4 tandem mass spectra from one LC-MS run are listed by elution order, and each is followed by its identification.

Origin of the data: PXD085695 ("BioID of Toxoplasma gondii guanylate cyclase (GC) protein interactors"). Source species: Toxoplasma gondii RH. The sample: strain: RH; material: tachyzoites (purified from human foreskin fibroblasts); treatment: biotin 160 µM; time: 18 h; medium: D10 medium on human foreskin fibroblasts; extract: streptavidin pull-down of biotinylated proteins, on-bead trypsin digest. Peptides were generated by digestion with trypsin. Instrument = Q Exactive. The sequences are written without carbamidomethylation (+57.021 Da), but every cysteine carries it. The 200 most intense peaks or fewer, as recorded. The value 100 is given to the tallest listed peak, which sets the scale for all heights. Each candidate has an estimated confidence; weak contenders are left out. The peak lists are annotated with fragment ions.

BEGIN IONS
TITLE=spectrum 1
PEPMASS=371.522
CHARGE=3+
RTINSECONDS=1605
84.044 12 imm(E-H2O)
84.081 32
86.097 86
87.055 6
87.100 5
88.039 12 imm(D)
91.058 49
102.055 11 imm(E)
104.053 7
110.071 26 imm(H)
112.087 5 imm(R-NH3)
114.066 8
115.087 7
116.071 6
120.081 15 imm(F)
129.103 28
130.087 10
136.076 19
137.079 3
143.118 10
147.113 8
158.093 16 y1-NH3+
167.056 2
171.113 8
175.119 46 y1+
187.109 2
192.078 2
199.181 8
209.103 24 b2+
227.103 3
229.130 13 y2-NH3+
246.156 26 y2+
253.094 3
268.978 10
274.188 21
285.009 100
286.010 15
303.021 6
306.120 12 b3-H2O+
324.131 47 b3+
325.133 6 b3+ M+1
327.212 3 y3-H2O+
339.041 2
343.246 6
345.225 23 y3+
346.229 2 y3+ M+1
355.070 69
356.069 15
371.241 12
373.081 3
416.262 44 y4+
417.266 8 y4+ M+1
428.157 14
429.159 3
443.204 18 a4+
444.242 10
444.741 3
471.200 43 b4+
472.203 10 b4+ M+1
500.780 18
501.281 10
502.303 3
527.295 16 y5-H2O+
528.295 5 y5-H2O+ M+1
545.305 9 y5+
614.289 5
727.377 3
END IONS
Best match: AHDFPEAVAR
Est. probability: 99%
Other contenders: none close
Explained intensity: 42%
Protein: pyruvate carboxylase (BN1205_032410, V4YQK1)

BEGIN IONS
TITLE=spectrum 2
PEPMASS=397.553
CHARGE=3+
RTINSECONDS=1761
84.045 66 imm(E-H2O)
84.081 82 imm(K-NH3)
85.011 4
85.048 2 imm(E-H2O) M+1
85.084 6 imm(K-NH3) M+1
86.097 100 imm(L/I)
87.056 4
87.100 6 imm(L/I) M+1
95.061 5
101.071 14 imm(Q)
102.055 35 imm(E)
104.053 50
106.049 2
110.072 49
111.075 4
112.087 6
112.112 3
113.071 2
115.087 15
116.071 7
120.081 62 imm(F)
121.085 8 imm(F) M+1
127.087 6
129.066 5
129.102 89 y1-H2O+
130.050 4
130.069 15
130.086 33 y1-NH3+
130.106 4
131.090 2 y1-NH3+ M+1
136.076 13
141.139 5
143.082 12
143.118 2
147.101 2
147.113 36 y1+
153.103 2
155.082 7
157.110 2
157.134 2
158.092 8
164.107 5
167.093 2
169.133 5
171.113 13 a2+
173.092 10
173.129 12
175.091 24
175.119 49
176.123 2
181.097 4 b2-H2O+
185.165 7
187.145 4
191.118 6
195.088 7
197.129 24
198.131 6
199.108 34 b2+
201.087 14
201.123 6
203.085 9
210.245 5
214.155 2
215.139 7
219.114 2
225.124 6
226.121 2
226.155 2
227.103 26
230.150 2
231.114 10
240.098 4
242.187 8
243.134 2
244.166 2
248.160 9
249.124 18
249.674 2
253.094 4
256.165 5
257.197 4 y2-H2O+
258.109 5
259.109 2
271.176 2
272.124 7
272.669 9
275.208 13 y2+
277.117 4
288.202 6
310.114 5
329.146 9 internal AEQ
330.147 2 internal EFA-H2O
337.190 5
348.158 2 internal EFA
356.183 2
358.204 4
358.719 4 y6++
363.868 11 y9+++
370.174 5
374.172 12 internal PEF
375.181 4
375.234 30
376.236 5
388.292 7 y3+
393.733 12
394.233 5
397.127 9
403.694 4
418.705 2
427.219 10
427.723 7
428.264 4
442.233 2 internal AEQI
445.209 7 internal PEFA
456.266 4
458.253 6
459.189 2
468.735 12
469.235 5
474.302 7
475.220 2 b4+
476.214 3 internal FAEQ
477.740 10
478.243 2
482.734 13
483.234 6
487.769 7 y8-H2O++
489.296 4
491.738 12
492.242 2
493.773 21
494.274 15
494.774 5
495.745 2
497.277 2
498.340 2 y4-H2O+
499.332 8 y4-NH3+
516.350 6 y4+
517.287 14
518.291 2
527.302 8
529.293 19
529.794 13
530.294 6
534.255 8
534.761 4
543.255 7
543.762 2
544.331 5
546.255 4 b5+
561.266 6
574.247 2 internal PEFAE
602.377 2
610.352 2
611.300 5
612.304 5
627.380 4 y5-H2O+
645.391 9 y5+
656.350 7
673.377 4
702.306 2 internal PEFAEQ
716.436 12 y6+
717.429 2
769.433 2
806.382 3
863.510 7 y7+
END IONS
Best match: TPEFAEQIKK
Est. probability: 99%
Other contenders: none close
Explained intensity: 43%
Protein: Alba 2 (BN1205_071020, B9PQI5)

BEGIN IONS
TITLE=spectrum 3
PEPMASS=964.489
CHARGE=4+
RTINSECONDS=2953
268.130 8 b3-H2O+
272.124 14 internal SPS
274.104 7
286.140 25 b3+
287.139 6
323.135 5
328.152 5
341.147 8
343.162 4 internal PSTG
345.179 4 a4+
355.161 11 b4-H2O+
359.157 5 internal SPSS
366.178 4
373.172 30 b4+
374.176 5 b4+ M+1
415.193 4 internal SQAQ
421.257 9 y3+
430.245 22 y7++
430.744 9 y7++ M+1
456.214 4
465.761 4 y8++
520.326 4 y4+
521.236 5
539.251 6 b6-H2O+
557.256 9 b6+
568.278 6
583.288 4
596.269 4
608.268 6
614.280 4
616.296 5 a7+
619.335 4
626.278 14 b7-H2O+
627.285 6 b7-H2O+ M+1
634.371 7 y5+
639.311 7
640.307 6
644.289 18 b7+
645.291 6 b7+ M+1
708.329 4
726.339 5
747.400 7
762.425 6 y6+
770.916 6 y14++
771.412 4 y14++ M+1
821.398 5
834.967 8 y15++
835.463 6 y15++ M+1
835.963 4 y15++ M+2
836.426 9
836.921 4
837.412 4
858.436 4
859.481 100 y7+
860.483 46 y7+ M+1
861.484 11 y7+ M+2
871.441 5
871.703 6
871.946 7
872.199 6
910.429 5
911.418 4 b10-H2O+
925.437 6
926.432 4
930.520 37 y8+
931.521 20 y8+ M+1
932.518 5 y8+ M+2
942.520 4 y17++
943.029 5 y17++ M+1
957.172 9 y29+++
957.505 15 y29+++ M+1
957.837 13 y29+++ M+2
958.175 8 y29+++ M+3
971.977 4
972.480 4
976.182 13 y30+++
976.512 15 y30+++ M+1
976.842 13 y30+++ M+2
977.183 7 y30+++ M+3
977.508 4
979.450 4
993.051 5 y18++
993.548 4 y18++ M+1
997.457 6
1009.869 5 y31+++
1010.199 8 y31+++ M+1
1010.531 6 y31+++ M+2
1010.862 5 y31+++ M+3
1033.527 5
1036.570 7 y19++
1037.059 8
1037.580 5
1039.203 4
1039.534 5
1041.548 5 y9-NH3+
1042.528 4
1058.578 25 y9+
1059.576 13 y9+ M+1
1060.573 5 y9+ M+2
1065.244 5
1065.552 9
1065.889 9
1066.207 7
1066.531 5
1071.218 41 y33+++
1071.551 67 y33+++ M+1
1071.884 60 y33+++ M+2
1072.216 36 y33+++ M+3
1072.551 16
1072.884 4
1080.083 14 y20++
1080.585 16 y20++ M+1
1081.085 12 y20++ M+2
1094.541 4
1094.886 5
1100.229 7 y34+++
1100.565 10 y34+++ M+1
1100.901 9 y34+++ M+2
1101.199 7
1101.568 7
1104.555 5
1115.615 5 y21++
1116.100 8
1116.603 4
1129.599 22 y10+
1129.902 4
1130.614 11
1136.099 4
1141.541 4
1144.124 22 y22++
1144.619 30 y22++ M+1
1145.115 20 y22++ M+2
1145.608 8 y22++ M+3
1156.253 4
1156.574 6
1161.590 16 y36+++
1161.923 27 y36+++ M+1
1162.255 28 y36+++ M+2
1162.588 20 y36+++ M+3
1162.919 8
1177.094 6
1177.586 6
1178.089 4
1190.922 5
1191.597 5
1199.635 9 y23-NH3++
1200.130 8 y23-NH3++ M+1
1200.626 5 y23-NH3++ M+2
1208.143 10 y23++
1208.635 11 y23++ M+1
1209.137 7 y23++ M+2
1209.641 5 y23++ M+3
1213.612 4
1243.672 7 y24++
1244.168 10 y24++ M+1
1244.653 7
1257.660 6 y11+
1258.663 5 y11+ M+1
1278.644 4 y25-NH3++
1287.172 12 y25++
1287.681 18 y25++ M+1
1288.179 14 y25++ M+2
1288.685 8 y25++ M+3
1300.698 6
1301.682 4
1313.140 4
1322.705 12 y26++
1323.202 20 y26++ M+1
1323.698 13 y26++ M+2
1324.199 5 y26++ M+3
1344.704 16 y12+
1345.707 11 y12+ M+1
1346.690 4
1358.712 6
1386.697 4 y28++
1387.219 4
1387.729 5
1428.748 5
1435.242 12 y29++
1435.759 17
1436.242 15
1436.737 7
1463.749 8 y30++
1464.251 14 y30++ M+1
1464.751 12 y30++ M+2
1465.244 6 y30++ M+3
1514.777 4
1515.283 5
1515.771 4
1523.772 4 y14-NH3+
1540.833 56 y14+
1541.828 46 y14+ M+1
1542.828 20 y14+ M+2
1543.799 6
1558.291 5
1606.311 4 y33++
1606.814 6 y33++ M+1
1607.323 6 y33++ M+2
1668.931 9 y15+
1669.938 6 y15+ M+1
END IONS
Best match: GEVSPSSPSTGPGAASAQGASSTSKKPVSQAQAPQNVFVR
Est. probability: 99%
Other contenders: none close
Explained intensity: 76%

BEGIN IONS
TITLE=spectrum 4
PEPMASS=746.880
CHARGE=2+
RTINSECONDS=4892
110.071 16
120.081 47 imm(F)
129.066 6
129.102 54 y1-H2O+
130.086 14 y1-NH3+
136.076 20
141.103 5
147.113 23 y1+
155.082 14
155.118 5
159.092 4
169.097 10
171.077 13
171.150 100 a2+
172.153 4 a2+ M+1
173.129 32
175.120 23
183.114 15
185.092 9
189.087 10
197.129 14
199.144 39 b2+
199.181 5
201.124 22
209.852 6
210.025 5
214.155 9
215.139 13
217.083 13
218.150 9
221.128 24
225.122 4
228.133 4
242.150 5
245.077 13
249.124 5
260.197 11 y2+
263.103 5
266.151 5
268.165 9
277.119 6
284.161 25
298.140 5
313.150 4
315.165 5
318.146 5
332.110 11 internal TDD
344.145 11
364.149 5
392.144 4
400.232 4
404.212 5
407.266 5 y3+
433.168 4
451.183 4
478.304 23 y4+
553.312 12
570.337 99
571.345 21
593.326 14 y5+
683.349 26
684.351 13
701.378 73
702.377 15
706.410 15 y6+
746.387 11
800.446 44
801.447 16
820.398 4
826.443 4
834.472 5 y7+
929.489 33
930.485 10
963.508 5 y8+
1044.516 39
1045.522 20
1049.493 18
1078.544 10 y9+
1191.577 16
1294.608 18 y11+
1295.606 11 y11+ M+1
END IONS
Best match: VVTDDEQLDAFLK
Est. probability: 99%
Other contenders: none close
Explained intensity: 31%
Protein: Carbamoyl phosphate synthetase II (BN1205_030630, B9QN40)
Probable co-eluting peptide: ISTFDEVMPALNR/2 at m/z 746.88, with 175.120: y1+ | 201.124: b2+ | 570.337: y5+ | 701.378: y6+ | 800.446: y7+ | 929.489: y8+ | 1044.516: y9+ | 1191.577: y10+